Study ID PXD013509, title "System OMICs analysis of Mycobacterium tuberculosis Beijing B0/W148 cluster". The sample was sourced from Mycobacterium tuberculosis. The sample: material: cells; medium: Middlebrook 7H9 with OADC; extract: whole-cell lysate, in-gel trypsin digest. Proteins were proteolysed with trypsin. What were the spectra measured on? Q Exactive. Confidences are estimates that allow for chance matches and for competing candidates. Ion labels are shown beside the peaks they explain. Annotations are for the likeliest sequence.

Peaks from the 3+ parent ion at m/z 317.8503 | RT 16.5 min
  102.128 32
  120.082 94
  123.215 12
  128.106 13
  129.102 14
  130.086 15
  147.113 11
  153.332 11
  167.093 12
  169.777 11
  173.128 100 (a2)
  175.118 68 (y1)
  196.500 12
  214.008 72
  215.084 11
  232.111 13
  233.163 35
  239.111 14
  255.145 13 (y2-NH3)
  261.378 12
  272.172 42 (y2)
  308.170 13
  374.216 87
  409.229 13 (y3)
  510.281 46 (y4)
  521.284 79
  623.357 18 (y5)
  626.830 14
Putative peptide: SLGAITHPR 99%
Elemental formula: C41H70N14O12
Calculated mass: 950.5298 Da
Precursor mass error: -0.7 ppm
Observed mass: 950.529 Da
Order not shown by the fragments: S1-A4